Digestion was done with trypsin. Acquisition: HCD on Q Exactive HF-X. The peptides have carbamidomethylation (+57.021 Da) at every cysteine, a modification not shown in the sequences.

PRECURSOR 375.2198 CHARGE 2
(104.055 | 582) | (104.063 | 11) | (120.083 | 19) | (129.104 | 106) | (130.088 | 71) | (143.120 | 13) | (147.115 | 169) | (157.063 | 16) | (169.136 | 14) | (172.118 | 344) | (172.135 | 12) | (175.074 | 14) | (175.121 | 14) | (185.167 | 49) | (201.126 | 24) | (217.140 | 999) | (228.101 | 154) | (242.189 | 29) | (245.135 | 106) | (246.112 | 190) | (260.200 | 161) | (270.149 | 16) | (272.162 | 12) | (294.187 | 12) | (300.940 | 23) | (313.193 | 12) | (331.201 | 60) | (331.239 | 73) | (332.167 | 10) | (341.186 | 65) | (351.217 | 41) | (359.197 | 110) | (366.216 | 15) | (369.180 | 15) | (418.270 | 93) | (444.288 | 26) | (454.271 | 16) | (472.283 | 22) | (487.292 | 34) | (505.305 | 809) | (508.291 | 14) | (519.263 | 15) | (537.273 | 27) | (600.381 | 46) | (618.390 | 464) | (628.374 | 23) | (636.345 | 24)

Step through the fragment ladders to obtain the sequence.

The 2+ precursor at m/z 375.2198 corresponds to a neutral mass of 748.425 Da.

Reading from the C-terminal end, the y series starts at water plus a proton (19.018):
y1 147.115: +128.097 = K
y2 260.200: +113.085 = L/I
y3 331.239: +71.039 = A
y4 418.270: +87.031 = S
y5 505.305: +87.035 = S
y6 618.390: +113.085 = L/I
Delta mass, final y ion to intact peptide (MH+): 131.04 = M

The b series is read from the N-terminus and starts from a proton (1.007):
b2 245.135: +244.128 = a gap (could be F + P, or L/I + M, in either order)
b3 332.167: +87.032 = S

The sequence assigned to this spectrum is MLSSALK, and its computed mass is 748.415 Da. Telling L from I takes more than these masses.

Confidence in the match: 99%
Labelled peaks: 147.115 is y1, 260.200 is y2, 331.239 is y3, 418.270 is y4, 505.305 is y5, 618.390 is y6, 245.135 is b2, 332.167 is b3, 129.104 is y1-H2O, 130.088 is y1-NH3, 242.189 is y2-H2O, 201.126 is y4-NH3^2+, 487.292 is y5-H2O, 600.381 is y6-H2O, 217.140 is a2, 366.216 is parent-H2O^2+, 157.063 is internal-SS-H2O, 175.074 is internal-SS, 228.101 is internal-SSA-H2O, 246.112 is internal-SSA, 272.162 is internal-SAL, 359.197 is internal-LSSA, 104.055 is imm. M